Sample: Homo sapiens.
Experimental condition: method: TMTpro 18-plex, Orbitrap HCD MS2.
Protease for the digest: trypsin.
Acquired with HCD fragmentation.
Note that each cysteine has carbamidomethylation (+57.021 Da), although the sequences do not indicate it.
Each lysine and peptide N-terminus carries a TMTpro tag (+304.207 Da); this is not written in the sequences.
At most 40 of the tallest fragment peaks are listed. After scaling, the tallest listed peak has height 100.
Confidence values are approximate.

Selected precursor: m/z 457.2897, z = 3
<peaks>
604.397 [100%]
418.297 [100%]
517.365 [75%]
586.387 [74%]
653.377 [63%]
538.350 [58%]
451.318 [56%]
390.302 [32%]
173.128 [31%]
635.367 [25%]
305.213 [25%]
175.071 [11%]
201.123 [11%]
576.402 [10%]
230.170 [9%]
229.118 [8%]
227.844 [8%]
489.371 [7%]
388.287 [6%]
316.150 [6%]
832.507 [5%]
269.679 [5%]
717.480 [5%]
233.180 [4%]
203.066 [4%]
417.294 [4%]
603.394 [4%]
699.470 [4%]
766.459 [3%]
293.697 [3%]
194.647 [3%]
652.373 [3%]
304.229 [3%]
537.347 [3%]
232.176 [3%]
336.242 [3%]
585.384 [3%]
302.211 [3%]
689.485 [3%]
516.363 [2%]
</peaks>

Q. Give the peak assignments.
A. y_1 451.32 | y_2 538.35 | y_2(2+) 269.68 | y_3 653.38 | y_4 766.46 | b_1 418.30 | b_2 517.37 | b_3 604.40 | b_4 717.48 | b_5 832.51 | y_3-H2O 635.37 | b_3-H2O 586.39 | b_4-H2O 699.47 | a_1 390.30 | a_2 489.37 | a_3 576.40 | a_4 689.49 | int(SI-CO) 173.13 | int(DS-CO) 175.07 | int(SI) 201.12 | int(DS) 203.07 | int(ID) 229.12 | int(SID) 316.15 | intact tag 305.21

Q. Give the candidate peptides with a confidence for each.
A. LVSIDSK
P(correct): 0.99